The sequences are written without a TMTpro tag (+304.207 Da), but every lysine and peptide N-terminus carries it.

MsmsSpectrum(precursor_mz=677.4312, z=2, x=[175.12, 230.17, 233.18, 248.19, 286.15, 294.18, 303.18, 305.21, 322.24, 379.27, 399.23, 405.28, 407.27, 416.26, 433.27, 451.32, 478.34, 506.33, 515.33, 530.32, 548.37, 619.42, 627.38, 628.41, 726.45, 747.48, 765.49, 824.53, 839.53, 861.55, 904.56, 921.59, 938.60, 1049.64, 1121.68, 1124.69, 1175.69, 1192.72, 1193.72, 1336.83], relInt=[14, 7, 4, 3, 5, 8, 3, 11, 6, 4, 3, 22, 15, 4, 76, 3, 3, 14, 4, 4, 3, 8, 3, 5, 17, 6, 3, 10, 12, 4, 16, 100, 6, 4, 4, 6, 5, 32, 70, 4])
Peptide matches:
1. QPPVIVLQR, probability 99%
PTMs: only the fixed ones; Share of listed intensity explained: 68%; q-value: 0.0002; Order taken from the database: none
Fragment matches: y1+ at 175.12 | y2+ at 303.18 | y3+ at 416.26 | y4+ at 515.33 | y5+ at 628.41 | y7+ at 824.53 | y8+ at 921.59 | b1+ at 433.27 | b2+ at 530.32 | b3+ at 627.38 | b4+ at 726.45 | b5+ at 839.53 | b6+ at 938.60 | y2-NH3+ at 286.15 | y3-NH3+ at 399.23 | y8-NH3+ at 904.56 | a1+ at 405.28 | internal PPV at 294.18 | internal PPVI at 407.27 | internal PPVIV at 506.33 | internal PPVIVL at 619.42 | intact tag at 305.21

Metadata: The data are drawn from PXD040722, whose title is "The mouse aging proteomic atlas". Organism(s): Mus musculus. The sample: strain: C57BL/6J; genotype: wild type; mixed in run: ages 6, 15, 24 and 30 months. enzyme=trypsin. Spectra were acquired on Orbitrap Fusion Lumos.